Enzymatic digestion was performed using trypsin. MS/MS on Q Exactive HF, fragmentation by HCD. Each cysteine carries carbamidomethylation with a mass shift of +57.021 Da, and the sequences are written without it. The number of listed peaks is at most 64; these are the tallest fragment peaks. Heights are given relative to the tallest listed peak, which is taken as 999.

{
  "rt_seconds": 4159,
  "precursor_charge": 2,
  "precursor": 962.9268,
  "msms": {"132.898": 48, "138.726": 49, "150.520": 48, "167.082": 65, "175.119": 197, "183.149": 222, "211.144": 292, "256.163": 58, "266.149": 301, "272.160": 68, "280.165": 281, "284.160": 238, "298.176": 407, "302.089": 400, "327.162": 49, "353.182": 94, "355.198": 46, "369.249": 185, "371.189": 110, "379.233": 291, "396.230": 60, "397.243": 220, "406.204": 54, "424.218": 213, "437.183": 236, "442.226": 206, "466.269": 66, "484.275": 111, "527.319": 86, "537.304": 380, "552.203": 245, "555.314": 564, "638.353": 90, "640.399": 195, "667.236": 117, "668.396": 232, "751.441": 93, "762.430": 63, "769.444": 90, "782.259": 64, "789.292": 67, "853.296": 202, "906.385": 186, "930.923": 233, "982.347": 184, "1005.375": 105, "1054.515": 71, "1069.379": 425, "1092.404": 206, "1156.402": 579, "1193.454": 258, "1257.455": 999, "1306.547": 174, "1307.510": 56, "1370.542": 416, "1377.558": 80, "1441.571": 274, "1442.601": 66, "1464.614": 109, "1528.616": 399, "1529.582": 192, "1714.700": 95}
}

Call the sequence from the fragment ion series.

Precursor m/z = 962.9268, charge = 2+, neutral mass = 1923.839 Da.

The y series goes from the C-terminus, and its starting value is water plus a proton (19.018):
y1 175.119: +156.101 = R
y3 437.183: +262.064 = a gap (could be D + M(+15.99), or M + M, in either order)
y4 552.203: +115.020 = D
y5 667.236: +115.033 = D
y6 782.259: +115.023 = D
y7 853.296: +71.037 = A
y8 982.347: +129.051 = E
y9 1069.379: +87.032 = S
y10 1156.402: +87.023 = S
y11 1257.455: +101.053 = T
y12 1370.542: +113.087 = L/I
y13 1441.571: +71.029 = A
y14 1528.616: +87.045 = S
y? 1714.700: +186.084 = a gap (could be W, or A + D, or E + G, or S + V, in either order)
From the end of the y ladder to the whole peptide (MH+): 210.15 = a gap (could be L/I + P, in either order)

b ions: N-terminus first, starting mass one proton (1.007):
b2 211.144: +210.137 = a gap (could be L/I + P, in either order)
b3 298.176: +87.032 = S
b4 397.243: +99.067 = V
b5 484.275: +87.032 = S
b6 555.314: +71.039 = A
b7 668.396: +113.082 = L/I
b8 769.444: +101.048 = T

So far the sequence reads <gap 210.137>SVSALTSSEADDD<gap 262.064>R, with masses in place of the unread parts. L = Leu or Ile.

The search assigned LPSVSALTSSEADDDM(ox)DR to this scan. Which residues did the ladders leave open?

LP accounts for the 210.137 gap (calc. 210.137).
M(ox)D accounts for the 262.064 gap (calc. 262.062).
The whole peptide comes to 1923.837 Da, against 1923.839 measured.

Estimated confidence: firm
Assignments:
175.119 → y1
183.149 → a2
211.144 → b2
266.149 → internal PSV-H2O
272.160 → internal SAL
280.165 → b3-H2O
284.160 → internal PSV
298.176 → b3
369.249 → a4
371.189 → internal PSVS
379.233 → b4-H2O
397.243 → b4
437.183 → y3
442.226 → internal PSVSA
466.269 → b5-H2O
484.275 → b5
527.319 → a6
537.304 → b6-H2O
552.203 → y4
555.314 → b6
640.399 → a7
667.236 → y5
668.396 → b7
751.441 → b8-H2O
769.444 → b8
782.259 → y6
853.296 → y7
906.385 → y17^2
930.923 → precursor-CH4SO^2
982.347 → y8
1005.375 → y9-CH4SO
1069.379 → y9
1092.404 → y10-CH4SO
1156.402 → y10
1193.454 → y11-CH4SO
1257.455 → y11
1370.542 → y12
1441.571 → y13
1464.614 → y14-CH4SO
1528.616 → y14
1714.700 → y16